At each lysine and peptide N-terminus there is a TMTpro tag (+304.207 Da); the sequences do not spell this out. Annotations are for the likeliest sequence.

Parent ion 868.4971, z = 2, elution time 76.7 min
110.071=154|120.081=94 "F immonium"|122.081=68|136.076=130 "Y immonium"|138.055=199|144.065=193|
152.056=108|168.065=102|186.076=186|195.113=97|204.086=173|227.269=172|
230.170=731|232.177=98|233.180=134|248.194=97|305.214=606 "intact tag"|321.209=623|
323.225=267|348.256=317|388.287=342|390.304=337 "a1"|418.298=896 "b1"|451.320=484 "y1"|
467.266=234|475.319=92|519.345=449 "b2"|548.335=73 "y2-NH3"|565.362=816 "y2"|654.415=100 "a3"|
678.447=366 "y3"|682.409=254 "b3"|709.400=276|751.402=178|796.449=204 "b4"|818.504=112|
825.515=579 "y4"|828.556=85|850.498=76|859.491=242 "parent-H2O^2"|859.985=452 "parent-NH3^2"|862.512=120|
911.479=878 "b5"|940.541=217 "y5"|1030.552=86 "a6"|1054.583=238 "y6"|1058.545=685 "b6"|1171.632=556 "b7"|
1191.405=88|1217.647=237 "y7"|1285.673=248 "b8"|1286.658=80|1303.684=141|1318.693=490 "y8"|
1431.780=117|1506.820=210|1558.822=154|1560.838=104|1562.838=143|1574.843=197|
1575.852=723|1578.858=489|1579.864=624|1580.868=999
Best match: LTYNDFINK - 99%
PTMs: only the fixed ones; Formula: C68[13C]14H128N14[15N]4O22; Mass error: -0.3 ppm; Matched intensity: 51%; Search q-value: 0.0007; Neutral mass: 1734.980 Da

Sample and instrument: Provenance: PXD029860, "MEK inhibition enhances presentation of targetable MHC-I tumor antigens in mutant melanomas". The sample was prepared from Homo sapiens. Experimental condition: strain: SK-MEL-28; material: melanoma cells. For digestion, trypsin was used. Measured on Orbitrap Exploris 480 (HCD).